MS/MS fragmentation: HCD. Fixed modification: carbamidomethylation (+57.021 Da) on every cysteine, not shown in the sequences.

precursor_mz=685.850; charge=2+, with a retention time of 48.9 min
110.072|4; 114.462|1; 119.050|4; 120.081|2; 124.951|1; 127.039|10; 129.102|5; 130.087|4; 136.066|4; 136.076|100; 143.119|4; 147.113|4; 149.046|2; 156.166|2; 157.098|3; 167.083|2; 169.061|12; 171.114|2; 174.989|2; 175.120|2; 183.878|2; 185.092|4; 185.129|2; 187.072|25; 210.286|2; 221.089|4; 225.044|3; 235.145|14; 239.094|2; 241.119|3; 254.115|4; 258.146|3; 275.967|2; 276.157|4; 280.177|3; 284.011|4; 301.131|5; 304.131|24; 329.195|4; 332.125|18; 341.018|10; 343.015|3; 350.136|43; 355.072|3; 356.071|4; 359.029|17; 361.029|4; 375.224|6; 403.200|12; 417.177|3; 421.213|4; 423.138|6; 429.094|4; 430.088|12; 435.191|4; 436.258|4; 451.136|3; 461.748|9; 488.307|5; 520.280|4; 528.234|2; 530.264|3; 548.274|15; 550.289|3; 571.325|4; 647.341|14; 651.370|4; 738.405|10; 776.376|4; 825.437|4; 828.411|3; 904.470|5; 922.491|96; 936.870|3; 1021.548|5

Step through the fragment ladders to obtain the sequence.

Precursor (2+) at m/z 685.850: neutral mass 1369.685 Da.

Reading from the C-terminal end, the y series starts at water plus a proton (19.018):
y1 147.113: +128.095 = K
y2 276.157: +129.044 = E
y3 375.224: +99.067 = V
y4 488.307: +113.083 = L/I
y5 651.370: +163.063 = Y
y6 738.405: +87.035 = S
y7 825.437: +87.032 = S
y8 922.491: +97.054 = P
y9 1021.548: +99.057 = V
Gap from the last y ion to MH+: 349.14 = perhaps W + Y (order unknown)

Take a proton (1.007) as the start and read the b series from the N-terminus:
b? 187.072: +186.065 = perhaps W, or A + D, or E + G (order unknown)
b? 350.136: +163.064 = Y

Result: [186.065 Da]YVPSSYLVEK, incomplete where a mass is shown. Leu and Ile weigh the same, so both are written L.

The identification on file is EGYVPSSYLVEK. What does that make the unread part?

EG weighs 186.064, for the gap of 186.065.
Total: 1369.677 Da calculated, 1369.685 Da from the precursor.

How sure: 99%
Identified fragments:
y1-H2O	129.102
y1-NH3	130.087
imm(Y)	136.076
y1	147.113
PS-CO internal	157.098
PS-H2O internal	167.083
b2-H2O	169.061
PS internal	185.092
b2	187.072
y2-H2O	258.146
y2	276.157
b3-H2O	332.125
b3	350.136
y3	375.224
PSSY internal	435.191
y8 2+	461.748
y4	488.307
PSSYL internal	548.274
PSSYLV internal	647.341
y5	651.370
y6	738.405
y7	825.437
y8-H2O	904.470
y8	922.491
y9	1021.548